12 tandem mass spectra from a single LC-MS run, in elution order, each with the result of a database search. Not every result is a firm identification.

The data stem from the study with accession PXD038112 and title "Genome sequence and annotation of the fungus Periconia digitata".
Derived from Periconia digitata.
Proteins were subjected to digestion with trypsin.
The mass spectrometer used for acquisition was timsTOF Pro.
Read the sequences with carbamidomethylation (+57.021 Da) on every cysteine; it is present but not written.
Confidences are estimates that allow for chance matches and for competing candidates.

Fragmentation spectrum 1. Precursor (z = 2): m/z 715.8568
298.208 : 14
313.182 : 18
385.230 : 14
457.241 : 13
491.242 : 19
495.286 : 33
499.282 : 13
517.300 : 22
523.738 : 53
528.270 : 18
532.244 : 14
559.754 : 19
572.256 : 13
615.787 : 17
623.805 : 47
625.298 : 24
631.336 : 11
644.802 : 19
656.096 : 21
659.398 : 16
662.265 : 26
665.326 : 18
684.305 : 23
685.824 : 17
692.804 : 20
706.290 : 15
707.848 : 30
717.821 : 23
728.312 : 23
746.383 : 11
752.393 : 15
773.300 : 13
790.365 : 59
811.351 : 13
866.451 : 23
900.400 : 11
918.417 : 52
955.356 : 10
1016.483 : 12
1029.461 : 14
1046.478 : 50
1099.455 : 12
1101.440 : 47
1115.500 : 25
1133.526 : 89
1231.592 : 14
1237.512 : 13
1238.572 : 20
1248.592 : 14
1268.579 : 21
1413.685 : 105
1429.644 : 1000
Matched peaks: 491.242 y5 | 790.365 y8 | 918.417 y9 | 1046.478 y10 | 523.738 y10++ | 1133.526 y11 | 623.805 y12++ | 298.208 b3 | 900.400 y9-H2O | 1029.461 y10-NH3 | 1115.500 y11-H2O | 495.286 b5-H2O | 752.393 b7-NH3 | 866.451 b8-NH3
Call: ALLSQQQNGSGAEK (probable, 90%)

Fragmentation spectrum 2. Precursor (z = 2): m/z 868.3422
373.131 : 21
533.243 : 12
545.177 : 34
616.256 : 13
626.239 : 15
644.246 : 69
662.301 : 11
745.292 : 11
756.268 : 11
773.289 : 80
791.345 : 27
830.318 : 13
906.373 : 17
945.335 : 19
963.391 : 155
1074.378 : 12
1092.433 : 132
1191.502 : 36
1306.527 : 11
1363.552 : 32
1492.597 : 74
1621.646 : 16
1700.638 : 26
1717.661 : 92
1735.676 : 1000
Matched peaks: 662.301 y5 | 791.345 y6 | 906.373 y7 | 963.391 y8 | 1092.433 y9 | 1191.502 y10 | 1306.527 y11 | 1363.552 y12 | 1492.597 y13 | 373.131 b3 | 545.177 b5 | 644.246 b6 | 773.289 b7 | 830.318 b8 | 945.335 b9 | 1074.378 b10 | 626.239 b6-H2O | 756.268 b7-NH3 | 616.256 a6 | 745.292 a7 | 1735.676 precursor
Call: DQEGDVEGDEETQER (confident, 99%)

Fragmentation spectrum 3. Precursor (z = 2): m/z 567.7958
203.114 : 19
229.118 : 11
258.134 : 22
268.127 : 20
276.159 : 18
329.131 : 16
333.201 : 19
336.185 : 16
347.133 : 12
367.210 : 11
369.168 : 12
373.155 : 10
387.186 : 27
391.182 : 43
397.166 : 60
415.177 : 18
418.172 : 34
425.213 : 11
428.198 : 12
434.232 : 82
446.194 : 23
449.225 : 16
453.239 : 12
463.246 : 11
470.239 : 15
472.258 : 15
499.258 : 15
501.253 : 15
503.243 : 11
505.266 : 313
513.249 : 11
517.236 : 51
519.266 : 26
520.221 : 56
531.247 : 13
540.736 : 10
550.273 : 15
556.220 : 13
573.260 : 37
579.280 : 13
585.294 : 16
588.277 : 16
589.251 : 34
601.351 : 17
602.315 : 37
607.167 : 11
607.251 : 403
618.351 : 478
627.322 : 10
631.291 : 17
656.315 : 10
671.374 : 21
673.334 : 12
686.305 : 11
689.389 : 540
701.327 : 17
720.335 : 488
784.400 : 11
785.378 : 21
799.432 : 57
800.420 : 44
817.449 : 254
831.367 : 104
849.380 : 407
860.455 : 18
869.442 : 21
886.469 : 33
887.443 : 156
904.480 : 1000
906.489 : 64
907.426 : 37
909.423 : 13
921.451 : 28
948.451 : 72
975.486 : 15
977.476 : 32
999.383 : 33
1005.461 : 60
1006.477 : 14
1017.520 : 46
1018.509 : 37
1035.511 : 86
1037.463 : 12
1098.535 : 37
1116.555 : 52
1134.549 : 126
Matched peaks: 434.232 y4 | 505.266 y5 | 618.351 y6 | 689.389 y7 | 817.449 y8 | 904.480 y9 | 1035.511 y10 | 446.194 b4 | 517.236 b5 | 671.374 y7-H2O | 799.432 y8-H2O | 800.420 y8-NH3 | 886.469 y9-H2O | 887.443 y9-NH3 | 1017.520 y10-H2O | 1018.509 y10-NH3 | 428.198 b4-H2O | 784.400 b8-H2O | 785.378 b8-NH3 | 347.133 internal MSQ | 418.172 internal MSQA
Call: VMSQALATTGR (confident, 99%)

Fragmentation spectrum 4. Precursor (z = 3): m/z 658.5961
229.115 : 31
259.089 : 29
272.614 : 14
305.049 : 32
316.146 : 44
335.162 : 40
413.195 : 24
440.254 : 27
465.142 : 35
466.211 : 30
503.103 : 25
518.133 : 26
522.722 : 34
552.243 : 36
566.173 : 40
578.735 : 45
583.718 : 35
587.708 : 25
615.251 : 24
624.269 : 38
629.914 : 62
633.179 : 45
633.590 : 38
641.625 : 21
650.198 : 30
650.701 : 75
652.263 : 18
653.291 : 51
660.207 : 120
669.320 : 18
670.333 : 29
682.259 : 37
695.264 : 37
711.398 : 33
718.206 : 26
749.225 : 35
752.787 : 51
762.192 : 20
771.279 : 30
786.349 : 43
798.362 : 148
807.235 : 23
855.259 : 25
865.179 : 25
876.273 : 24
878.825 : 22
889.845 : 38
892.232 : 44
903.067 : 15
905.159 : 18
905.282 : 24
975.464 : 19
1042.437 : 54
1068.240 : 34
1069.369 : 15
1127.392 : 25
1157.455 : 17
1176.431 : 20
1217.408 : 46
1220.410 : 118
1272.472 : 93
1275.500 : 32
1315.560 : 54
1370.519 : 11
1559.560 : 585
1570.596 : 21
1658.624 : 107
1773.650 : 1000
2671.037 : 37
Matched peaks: 440.254 y4 | 669.320 y7 | 335.162 y7++ | 798.362 y8 | 1042.437 y10 | 1157.455 y11 | 1272.472 y12 | 1559.560 y15 | 1658.624 y16 | 1773.650 y17 | 316.146 b3 | 771.279 y15-H2O++ | 878.825 y17-NH3++ | 229.115 internal ID | 259.089 internal EE
Call: SIDVGDDDDDEEDGGHVGK (confident, 99%)

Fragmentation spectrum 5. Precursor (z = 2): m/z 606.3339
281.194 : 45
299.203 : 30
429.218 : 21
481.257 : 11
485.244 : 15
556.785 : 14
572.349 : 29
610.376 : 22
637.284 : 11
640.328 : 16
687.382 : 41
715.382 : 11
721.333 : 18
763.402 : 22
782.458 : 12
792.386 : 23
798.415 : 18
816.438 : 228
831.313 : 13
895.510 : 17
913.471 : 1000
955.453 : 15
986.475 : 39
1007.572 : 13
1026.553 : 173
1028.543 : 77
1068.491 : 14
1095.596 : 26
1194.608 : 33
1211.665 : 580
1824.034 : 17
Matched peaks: 572.349 y5 | 687.382 y6 | 913.471 y8 | 1026.553 y9 | 299.203 b3 | 640.328 b6 | 798.415 y7-H2O | 281.194 b3-H2O | 1211.665 precursor
Call: GKLPEDIVQGR (probable, 90%)

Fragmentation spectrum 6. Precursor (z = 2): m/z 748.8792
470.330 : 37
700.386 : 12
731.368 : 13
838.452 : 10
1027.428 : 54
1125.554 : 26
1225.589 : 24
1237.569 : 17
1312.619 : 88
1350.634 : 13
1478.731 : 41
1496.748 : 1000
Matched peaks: 470.330 y4 | 700.386 y6 | 1225.589 y11 | 1312.619 y12 | 1027.428 b10 | 1237.569 b12 | 1350.634 b13 | 1496.748 precursor
Call: AISTGTEHDDPILK (probable, 90%)

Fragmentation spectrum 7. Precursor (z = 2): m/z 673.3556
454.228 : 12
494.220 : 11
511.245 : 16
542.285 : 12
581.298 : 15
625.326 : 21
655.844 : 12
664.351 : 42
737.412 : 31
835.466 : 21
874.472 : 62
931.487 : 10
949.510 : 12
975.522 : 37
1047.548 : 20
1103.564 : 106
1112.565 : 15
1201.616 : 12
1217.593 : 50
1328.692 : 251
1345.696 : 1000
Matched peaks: 511.245 y4 | 737.412 y6 | 874.472 y7 | 975.522 y8 | 1103.564 y10 | 835.466 b8 | 949.510 b9 | 1112.565 b10 | 494.220 y4-NH3 | 454.228 b5-H2O | 931.487 b9-H2O | 664.351 precursor-H2O++ | 1345.696 precursor
Call: ELGATHLINYSK (confident, 99%)

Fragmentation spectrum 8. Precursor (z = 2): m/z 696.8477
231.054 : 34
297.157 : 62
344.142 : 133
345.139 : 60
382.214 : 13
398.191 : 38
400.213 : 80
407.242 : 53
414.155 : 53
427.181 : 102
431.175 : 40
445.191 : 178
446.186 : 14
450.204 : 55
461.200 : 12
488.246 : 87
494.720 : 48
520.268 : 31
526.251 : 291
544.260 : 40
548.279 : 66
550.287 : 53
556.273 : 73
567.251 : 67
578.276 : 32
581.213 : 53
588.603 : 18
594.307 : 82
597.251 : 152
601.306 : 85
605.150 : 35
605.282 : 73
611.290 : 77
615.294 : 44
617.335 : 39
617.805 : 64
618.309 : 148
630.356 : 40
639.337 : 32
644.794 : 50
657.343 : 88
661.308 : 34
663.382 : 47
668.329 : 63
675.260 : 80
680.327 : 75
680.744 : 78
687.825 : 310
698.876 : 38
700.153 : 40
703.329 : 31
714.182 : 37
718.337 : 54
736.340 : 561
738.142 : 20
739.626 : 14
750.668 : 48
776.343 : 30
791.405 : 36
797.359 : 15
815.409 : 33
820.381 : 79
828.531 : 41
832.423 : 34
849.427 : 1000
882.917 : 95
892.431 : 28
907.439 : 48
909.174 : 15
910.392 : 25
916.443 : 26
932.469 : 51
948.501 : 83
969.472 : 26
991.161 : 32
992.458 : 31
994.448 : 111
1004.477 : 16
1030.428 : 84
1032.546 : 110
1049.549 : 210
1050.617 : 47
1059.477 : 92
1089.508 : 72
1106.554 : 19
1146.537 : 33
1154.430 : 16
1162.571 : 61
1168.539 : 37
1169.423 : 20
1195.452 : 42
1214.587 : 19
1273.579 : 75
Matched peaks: 578.276 y6 | 736.340 y8 | 849.427 y9 | 948.501 y10 | 1049.549 y11 | 639.337 y13++ | 344.142 b3 | 445.191 b4 | 544.260 b5 | 657.343 b6 | 815.409 b8 | 661.308 y7-H2O | 718.337 y8-H2O | 427.181 b4-H2O | 526.251 b5-H2O | 345.139 internal ASAD
Call: DDITVLGTASADSK (probable, 90%)

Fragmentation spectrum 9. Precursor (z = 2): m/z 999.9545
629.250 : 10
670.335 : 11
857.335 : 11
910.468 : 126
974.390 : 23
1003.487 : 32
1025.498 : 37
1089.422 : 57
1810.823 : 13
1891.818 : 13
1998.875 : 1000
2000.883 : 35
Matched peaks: 910.468 y10 | 1025.498 y11 | 1810.823 y18 | 629.250 b6 | 974.390 b9 | 1089.422 b10 | 1998.875 precursor
Call: MGPVEDMDVDPPAAANANGK (possible, 60%)

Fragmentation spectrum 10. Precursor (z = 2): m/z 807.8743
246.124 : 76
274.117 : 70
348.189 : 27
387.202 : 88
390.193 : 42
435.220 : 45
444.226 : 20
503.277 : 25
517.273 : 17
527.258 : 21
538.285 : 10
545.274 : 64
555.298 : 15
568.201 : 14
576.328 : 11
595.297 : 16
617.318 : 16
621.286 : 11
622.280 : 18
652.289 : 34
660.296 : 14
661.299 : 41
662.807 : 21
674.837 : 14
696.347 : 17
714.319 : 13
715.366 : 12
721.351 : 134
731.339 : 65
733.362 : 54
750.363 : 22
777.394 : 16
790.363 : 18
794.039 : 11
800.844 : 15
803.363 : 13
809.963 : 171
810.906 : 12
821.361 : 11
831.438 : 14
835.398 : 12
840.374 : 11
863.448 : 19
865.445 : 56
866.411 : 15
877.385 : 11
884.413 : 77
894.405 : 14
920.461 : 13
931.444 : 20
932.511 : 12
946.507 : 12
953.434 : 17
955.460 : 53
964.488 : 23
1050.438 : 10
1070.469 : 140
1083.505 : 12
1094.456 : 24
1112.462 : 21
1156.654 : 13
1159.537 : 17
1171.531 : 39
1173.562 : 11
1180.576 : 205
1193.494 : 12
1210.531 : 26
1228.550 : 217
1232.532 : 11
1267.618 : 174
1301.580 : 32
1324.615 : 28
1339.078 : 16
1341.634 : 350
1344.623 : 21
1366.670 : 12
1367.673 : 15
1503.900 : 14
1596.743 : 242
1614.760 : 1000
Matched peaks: 390.193 y3 | 503.277 y4 | 721.351 y6 | 884.413 y7 | 955.460 y8 | 1070.469 y9 | 1171.531 y10 | 1228.550 y11 | 1341.634 y12 | 274.117 b2 | 387.202 b3 | 444.226 b4 | 545.274 b5 | 660.296 b6 | 731.339 b7 | 894.405 b8 | 1112.462 b10 | 866.411 y7-H2O | 1210.531 y11-H2O | 1324.615 y12-NH3 | 662.807 y12-NH3++ | 527.258 b5-H2O | 1094.456 b10-H2O | 246.124 a2
Call: CILGTDAYSMINEK (confident, 99%)

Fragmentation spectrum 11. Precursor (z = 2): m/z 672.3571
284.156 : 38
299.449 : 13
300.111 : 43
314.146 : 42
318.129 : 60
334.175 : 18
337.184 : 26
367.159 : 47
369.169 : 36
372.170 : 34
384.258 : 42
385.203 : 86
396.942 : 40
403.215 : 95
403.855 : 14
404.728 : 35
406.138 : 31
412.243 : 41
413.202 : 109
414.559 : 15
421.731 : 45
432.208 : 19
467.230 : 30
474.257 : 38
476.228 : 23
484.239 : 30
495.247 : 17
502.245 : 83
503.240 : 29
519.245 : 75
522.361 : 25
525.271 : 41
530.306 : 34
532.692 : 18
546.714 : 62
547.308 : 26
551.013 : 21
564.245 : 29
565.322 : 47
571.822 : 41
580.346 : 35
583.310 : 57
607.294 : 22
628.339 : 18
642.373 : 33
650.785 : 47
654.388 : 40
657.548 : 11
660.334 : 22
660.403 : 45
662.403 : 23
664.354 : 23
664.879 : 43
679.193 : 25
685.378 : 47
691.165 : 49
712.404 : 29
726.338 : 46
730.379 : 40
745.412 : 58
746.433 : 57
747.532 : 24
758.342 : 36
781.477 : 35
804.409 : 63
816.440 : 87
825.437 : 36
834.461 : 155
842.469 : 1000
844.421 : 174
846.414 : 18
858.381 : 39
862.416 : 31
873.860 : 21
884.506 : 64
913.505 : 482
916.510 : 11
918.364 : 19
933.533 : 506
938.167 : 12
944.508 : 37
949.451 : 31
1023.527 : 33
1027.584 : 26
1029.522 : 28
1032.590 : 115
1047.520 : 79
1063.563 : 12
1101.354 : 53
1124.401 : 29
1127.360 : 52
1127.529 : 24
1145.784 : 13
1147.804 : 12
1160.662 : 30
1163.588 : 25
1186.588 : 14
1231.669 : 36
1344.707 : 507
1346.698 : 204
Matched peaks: 519.245 y5 | 745.412 y7 | 842.469 y8 | 421.731 y8++ | 913.505 y9 | 318.129 b3 | 502.245 b5 | 825.437 y8-NH3 | 300.111 b3-H2O | 413.202 b4-H2O | 484.239 b5-H2O | 1023.527 b10-H2O
Call: ESTLAPLLDTAGR (probable, 90%)

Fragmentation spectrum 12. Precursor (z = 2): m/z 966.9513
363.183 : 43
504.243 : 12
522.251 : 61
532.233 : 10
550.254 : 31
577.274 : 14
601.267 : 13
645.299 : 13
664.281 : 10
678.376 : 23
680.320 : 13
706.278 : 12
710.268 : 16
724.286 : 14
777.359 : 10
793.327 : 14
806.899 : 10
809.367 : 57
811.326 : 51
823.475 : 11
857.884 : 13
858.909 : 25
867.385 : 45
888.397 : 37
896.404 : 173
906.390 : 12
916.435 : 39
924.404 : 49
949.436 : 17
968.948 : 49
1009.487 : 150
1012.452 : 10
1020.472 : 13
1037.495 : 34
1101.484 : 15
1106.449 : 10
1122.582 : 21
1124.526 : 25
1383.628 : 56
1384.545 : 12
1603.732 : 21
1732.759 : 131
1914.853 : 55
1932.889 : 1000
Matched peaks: 363.183 y3 | 577.274 y5 | 809.367 y7 | 896.404 y8 | 1009.487 y9 | 1122.582 y10 | 1383.628 y12 | 1603.732 y14 | 1732.759 y15 | 550.254 b5 | 710.268 b6 | 811.326 b7 | 924.404 b8 | 1037.495 b9 | 1124.526 b10 | 857.884 y15-H2O++ | 532.233 b5-H2O | 793.327 b7-H2O | 906.390 b8-H2O | 522.251 a5 | 1932.889 precursor
Call: SIEGYCTILSMTDVTDK (confident, 99%)